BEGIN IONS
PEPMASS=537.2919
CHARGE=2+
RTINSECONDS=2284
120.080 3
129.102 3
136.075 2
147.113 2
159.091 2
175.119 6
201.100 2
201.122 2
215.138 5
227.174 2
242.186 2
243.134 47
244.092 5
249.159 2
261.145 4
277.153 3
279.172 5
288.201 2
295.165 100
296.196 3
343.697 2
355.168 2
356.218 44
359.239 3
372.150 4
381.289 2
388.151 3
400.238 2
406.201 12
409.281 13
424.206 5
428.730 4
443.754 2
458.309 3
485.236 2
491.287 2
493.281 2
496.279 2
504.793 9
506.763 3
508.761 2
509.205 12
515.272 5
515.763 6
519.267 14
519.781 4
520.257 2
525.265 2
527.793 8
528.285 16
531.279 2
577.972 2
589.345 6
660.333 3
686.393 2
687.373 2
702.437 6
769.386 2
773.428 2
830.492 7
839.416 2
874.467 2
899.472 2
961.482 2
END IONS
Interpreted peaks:
ion	m/z
y1 +R	175.119
y2 +L	288.201
y3 +A	359.239
y4 +V	458.309
y5 +M	589.345
y6 +L	702.437
y7 +Q	830.492
b2 +DQ	244.092
b3 +Q	372.150
b4 +L	485.236
b8	899.472
precursor-18(2+)	528.285
Possible identities:
1. DQQLMVALR	90%
Precursor mass error: -0.6 ppm | Order taken from the database: D1-Q2

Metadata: Sample conditions: run type: standard. Ions fragmented via HCD. No biological sample was used; the peptides were synthesised.